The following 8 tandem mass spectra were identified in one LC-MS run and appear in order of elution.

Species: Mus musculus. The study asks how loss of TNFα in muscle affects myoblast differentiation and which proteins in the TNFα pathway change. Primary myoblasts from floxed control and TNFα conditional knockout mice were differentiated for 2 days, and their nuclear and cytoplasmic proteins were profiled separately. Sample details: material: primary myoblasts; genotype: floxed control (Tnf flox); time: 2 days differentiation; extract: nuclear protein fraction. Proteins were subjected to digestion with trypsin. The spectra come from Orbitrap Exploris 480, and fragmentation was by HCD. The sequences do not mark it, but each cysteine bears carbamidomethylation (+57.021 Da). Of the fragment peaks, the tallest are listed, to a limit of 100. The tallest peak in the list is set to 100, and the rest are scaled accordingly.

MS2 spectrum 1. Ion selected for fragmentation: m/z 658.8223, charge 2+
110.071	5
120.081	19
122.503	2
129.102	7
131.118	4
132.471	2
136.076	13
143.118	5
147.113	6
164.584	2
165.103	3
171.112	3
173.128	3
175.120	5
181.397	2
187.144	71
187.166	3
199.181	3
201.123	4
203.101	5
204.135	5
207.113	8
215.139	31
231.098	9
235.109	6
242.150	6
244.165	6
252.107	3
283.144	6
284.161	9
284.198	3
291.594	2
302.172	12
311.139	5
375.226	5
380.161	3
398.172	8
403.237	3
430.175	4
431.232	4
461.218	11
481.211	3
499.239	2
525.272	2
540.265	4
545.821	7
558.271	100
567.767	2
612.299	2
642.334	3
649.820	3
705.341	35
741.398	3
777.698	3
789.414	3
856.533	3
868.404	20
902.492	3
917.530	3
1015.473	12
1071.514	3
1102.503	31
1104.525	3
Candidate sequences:
* TLSFYFPPCGK (prob. 0.99)
Modified residues: only the fixed ones; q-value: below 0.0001
Peak labels: 147.113: y1 | 204.135: y2 | 461.218: y4 | 558.271: y5 | 705.341: y6 | 868.404: y7 | 1015.473: y8 | 1102.503: y9 | 215.139: b2 | 302.172: b3 | 612.299: b5 | 129.102: y1-H2O | 284.161: b3-H2O | 431.232: b4-H2O | 187.144: a2 | 649.820: parent-H2O²⁺ | 173.128: int(LS-CO) | 201.123: int(LS) | 207.113: int(SF-CO) | 235.109: int(SF) | 283.144: int(FY-CO) | 311.139: int(FY) | 380.161: int(SFY-H2O) | 398.172: int(SFY) | 120.081: immonium F | 136.076: immonium Y

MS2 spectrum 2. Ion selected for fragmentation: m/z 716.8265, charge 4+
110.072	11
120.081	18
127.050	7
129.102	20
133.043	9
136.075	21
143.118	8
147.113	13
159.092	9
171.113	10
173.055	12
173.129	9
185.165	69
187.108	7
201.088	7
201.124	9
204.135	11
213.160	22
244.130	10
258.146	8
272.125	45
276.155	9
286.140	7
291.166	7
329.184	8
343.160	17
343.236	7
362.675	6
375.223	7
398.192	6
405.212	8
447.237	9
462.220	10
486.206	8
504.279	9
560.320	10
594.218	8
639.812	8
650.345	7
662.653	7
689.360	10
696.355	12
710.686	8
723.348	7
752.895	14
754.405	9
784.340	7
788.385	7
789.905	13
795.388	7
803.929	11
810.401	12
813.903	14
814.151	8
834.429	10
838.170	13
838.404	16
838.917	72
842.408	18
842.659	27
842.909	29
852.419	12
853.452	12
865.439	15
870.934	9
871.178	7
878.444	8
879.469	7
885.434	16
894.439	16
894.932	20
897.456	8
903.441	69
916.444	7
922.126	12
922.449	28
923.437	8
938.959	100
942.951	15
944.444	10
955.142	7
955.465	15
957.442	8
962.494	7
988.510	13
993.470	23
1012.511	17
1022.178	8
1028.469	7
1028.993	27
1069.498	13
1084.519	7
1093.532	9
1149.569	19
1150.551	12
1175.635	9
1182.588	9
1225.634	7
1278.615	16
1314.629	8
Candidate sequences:
* WLHCDACEDVCDKPLLYEIGWGK (prob. 0.90)
Modified residues: only the fixed ones; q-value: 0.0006
Peak labels: 147.113: y1 | 204.135: y2 | 447.237: y4 | 560.320: y5 | 689.360: y6 | 852.419: y7 | 789.905: y13²⁺ | 594.218: b9²⁺ | 129.102: y1-H2O | 187.108: y2-NH3 | 110.072: immonium H | 133.043: immonium C(cam) | 136.075: immonium Y | 159.092: immonium W
Apparently also in the isolation window: GDVAEGDLIEHFSQFGAVEK/3 at m/z 716.68, with 173.055: b2 | 272.125: b3 | 276.155: y2 | 343.160: b4 | 375.223: y3 | 865.439: y8 | 1012.511: y9 | 1149.569: y10 | 1278.615: y11

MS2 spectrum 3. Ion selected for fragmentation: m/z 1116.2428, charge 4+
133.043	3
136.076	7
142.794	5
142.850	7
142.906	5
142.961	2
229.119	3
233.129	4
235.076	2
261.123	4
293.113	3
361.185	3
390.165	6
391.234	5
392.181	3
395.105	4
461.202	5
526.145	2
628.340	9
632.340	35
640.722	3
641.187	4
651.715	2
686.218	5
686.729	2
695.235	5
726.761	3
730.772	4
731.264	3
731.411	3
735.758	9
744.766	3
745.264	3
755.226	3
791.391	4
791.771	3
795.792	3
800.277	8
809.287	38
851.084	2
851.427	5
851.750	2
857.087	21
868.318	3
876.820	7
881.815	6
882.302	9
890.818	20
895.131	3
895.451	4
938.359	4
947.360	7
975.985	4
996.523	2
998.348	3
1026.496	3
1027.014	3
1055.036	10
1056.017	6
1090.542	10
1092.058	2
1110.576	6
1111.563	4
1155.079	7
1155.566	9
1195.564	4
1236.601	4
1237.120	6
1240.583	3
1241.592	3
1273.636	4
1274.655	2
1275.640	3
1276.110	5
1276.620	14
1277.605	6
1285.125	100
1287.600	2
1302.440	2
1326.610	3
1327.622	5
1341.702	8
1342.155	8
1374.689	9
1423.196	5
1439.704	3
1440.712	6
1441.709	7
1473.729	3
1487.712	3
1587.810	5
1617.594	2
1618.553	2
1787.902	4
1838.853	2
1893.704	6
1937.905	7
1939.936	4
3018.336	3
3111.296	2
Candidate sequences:
* M[Oxidation]SCMDNKDGSCSVEYIPYEAGTYSLNVTYGGHQVPGSPFK (prob. 0.98)
Modified residues: oxidation on M1; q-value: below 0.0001
Peak labels: 391.234: y3 | 632.340: y6 | 731.411: y7 | 996.523: y9 | 1110.576: y11 | 1273.636: y12 | 1374.689: y13 | 1473.729: y14 | 1587.810: y15 | 1787.902: y17 | 975.985: y18²⁺ | 1026.496: y19²⁺ | 1055.036: y20²⁺ | 1090.542: y21²⁺ | 1155.079: y22²⁺ | 1236.601: y23²⁺ | 1285.125: y24²⁺ | 857.087: y24³⁺ | 1423.196: y26²⁺ | 1487.712: y27²⁺ | 235.076: b2 | 395.105: b3 | 526.145: b4 | 755.226: b6 | 998.348: b8 | 1302.440: b11 | 651.715: b11²⁺ | 695.235: b12²⁺ | 744.766: b13²⁺ | 1617.594: b14 | 809.287: b14²⁺ | 890.818: b15²⁺ | 1893.704: b16 | 947.360: b16²⁺ | 1276.110: y24-H2O²⁺ | 1276.620: y24-NH3²⁺ | 686.218: b12-H2O²⁺ | 686.729: b12-NH3²⁺ | 735.758: b13-H2O²⁺ | 800.277: b14-H2O²⁺ | 881.815: b15-H2O²⁺ | 882.302: b15-NH3²⁺ | 938.359: b16-H2O²⁺ | 229.119: int(VE) | 233.129: int(PY-CO) | 261.123: int(PY) | 293.113: int(EY) | 390.165: int(PYE) | 392.181: int(VEY) | 461.202: int(PYEA) | 133.043: immonium C(cam) | 136.076: immonium Y | 745.264: b13²⁺+i

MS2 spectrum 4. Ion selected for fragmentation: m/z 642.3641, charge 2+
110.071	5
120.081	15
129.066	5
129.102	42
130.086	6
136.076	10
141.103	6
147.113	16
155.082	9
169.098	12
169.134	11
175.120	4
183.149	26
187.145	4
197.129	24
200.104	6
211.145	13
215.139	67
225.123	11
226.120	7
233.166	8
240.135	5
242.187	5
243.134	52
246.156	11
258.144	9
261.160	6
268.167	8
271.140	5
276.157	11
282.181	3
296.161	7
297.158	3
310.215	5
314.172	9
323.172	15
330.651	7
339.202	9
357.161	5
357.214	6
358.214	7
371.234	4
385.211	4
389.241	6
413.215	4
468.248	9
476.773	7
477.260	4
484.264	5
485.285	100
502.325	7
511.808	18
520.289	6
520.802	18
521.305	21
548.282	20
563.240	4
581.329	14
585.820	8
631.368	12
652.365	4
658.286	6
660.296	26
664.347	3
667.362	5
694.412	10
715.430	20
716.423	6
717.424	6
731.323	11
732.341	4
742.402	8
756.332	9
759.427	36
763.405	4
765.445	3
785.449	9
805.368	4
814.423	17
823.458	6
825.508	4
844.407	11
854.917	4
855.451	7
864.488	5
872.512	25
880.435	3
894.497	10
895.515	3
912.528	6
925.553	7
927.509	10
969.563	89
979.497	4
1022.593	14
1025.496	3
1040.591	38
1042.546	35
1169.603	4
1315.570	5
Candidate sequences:
* LKDIFMFITR (prob. 0.90)
Modified residues: none; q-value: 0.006
Peak labels: 175.120: y1 | 667.362: y5 | 814.423: y6 | 927.509: y7 | 1042.546: y8 | 585.820: y9²⁺ | 242.187: b2 | 357.214: b3 | 371.234: y3-H2O | 1025.496: y8-NH3 | 339.202: b3-H2O | 120.081: immonium F
Apparently also in the isolation window: ELAPLQELIEK/2 at m/z 641.87, with 147.113: y1 | 243.134: b2 | 276.157: y2 | 314.172: b3 | 389.241: y3 | 502.325: y4 | 631.368: y5 | 652.365: b6 | 759.427: y6 | 872.512: y7 | 894.497: b8 | 969.563: y8

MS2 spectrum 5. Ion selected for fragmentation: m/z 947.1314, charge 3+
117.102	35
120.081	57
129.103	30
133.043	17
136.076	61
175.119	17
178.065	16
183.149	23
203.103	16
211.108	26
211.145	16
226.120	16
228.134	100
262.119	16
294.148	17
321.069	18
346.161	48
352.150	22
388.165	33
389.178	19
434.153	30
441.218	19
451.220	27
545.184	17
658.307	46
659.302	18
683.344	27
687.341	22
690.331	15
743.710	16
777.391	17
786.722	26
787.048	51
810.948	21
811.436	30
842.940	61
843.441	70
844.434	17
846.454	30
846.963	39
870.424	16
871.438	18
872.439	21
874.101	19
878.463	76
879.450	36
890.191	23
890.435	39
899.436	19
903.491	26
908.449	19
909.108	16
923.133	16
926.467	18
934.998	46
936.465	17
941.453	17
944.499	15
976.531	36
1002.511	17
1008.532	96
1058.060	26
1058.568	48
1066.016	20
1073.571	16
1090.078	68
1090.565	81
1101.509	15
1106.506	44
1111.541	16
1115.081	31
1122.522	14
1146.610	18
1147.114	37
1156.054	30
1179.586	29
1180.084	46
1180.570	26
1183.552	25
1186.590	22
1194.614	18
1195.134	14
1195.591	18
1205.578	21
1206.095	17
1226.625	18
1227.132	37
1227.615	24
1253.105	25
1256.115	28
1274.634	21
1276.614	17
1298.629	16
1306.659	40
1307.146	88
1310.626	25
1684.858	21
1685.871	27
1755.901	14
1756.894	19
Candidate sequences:
* VQCCLYFIAPSGHGLKPLDIEFM[Oxidation]K (prob. 0.90)
Modified residues: oxidation on M23; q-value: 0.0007
Peak labels: 294.148: y2 | 441.218: y3 | 683.344: y5 | 1684.858: y15 | 842.940: y15²⁺ | 1755.901: y16 | 878.463: y16²⁺ | 934.998: y17²⁺ | 1008.532: y18²⁺ | 1090.078: y19²⁺ | 1146.610: y20²⁺ | 1226.625: y21²⁺ | 228.134: b2 | 388.165: b3 | 129.103: y1-H2O | 846.454: y16-CH4SO²⁺ | 976.531: y18-CH4SO²⁺ | 211.108: b2-NH3 | 941.453: parent-NH3³⁺ | 434.153: int(CCL) | 120.081: immonium F | 133.043: immonium C(cam) | 136.076: immonium Y | 843.441: y15²⁺+i | 846.963: y16-CH4SO²⁺+i | 1147.114: y20²⁺+i | 1227.132: y21²⁺+i | 1685.871: y15+i | 1756.894: y16+i

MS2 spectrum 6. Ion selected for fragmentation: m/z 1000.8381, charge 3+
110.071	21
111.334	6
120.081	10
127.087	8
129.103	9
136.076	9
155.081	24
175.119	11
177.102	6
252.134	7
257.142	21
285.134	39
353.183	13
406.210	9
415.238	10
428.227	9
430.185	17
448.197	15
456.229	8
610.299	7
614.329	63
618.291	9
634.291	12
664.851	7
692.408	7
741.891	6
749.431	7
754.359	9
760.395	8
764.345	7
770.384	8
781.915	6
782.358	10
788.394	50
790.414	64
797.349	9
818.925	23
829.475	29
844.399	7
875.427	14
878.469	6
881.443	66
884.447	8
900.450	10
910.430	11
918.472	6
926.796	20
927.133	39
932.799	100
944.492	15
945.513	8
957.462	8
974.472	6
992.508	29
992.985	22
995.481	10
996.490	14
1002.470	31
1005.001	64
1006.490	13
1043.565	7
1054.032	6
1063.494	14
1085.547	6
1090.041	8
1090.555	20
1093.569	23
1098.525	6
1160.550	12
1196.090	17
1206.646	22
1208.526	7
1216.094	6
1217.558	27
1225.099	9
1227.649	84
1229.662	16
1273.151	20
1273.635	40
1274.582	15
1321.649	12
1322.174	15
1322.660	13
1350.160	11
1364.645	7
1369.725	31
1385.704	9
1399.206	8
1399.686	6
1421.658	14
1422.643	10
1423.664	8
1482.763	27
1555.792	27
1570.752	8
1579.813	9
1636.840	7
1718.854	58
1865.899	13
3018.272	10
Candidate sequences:
* GFPGPPGPDGLPGSMGPPGTPSVDHGFLVTR (prob. 0.90)
Modified residues: none; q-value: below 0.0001
Peak labels: 175.119: y1 | 692.408: y6 | 829.475: y7 | 415.238: y7²⁺ | 944.492: y8 | 1043.565: y9 | 1227.649: y11 | 614.329: y11²⁺ | 664.851: y12²⁺ | 1385.704: y13 | 1482.763: y14 | 741.891: y14²⁺ | 1579.813: y15 | 790.414: y15²⁺ | 1636.840: y16 | 818.925: y16²⁺ | 884.447: y17²⁺ | 1005.001: y20²⁺ | 1090.041: y22²⁺ | 1196.090: y24²⁺ | 1321.649: y27²⁺ | 1350.160: y28²⁺ | 900.450: y28³⁺ | 932.799: y29³⁺ | 456.229: b5 | 610.299: b7 | 1364.645: b15 | 1421.658: b16 | 875.427: y17-H2O²⁺ | 996.490: y20-NH3²⁺ | 1216.094: y25-NH3²⁺ | 974.472: b11-H2O | 177.102: a2 | 428.227: a5 | 252.134: int(PGP) | 353.183: int(PPGT) | 406.210: int(PGPPG) | 110.071: immonium H | 120.081: immonium F

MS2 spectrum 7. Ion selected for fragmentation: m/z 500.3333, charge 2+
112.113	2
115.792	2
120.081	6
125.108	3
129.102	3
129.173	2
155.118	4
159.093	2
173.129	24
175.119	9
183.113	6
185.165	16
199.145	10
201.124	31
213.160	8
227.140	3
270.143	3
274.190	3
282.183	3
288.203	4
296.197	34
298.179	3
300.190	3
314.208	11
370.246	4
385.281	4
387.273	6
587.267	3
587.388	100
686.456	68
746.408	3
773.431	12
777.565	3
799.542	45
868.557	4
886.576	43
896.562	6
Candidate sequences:
* LSLVSLLVR (prob. 0.99)
Modified residues: none; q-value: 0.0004
Peak labels: 175.119: y1 | 274.190: y2 | 387.273: y3 | 587.388: y5 | 686.456: y6 | 799.542: y7 | 886.576: y8 | 201.124: b2 | 314.208: b3 | 370.246: y3-NH3 | 868.557: y8-H2O | 183.113: b2-H2O | 296.197: b3-H2O | 173.129: a2 | 185.165: int(LV-CO) | 213.160: int(LV) | 282.183: int(SLV-H2O) | 300.190: int(SLV)

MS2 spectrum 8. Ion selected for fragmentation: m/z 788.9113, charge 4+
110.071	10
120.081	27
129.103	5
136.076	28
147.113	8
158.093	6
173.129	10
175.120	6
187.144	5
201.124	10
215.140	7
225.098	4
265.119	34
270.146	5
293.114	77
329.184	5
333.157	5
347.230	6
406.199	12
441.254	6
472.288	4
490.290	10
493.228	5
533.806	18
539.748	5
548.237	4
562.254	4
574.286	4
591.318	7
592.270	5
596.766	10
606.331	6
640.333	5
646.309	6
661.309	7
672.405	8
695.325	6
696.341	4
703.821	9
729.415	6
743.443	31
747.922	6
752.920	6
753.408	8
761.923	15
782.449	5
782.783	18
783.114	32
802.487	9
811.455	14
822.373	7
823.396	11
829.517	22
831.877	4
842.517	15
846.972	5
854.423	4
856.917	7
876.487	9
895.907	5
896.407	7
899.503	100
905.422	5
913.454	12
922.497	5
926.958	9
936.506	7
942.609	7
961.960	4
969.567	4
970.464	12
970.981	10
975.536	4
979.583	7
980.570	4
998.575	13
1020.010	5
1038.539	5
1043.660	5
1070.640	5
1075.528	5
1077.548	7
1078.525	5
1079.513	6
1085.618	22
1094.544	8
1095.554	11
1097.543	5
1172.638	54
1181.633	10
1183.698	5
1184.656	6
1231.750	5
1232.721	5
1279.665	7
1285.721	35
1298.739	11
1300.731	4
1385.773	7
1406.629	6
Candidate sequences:
* MSHHVWTAQNVDPASFLSTTLGNVLVTVK (prob. 0.90)
Modified residues: none; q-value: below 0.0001
Peak labels: 147.113: y1 | 347.230: y3 | 829.517: y8 | 942.609: y9 | 1043.660: y10 | 1231.750: y12 | 592.270: b5 | 539.748: b9²⁺ | 596.766: b10²⁺ | 646.309: b11²⁺ | 1406.629: b12 | 703.821: b12²⁺ | 129.103: y1-H2O | 215.140: y4-NH3²⁺ | 922.497: y18-H2O²⁺ | 822.373: b15-H2O²⁺ | 895.907: b16-H2O²⁺ | 896.407: b16-NH3²⁺ | 110.071: immonium H | 120.081: immonium F